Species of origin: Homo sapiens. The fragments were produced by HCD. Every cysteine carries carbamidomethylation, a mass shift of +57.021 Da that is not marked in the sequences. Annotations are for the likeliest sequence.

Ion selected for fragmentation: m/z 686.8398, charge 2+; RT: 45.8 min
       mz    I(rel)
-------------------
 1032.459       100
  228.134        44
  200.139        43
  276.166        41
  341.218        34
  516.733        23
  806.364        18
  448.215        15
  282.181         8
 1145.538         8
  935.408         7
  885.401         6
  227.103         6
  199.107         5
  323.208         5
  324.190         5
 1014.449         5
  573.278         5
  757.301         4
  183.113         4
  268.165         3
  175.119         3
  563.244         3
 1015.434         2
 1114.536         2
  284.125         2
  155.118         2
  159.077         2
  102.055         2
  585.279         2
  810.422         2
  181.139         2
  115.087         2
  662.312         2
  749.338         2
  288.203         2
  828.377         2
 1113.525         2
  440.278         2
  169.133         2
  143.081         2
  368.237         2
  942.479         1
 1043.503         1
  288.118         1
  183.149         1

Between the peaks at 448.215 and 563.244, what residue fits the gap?
The two peaks differ by 115.029; this matches aspartate (D), residue mass 115.027.

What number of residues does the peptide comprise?
13 residues long.

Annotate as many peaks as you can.
ion	m/z
y10	1032.46
b2	228.13
a2	200.14
y2	276.17
b3	341.22
y10++	516.73
y8	806.36
y4	448.22
y11	1145.54
y9	935.41
internal PE	227.10
internal PE-CO	199.11
b3-H2O	323.21
b3-NH3	324.19
y10-H2O	1014.45
y11++	573.28
y1	175.12
y5	563.24
y10-NH3	1015.43
internal PEG	284.13
imm. E	102.06
y6	662.31
y7	749.34

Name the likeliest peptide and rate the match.
NLLPEGSVDGDTR
Probability correct: 99%

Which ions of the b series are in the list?
b2 and b3.

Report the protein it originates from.
Plasminogen activator inhibitor 2 (SERPINB2, P05120), residues 183 to 195.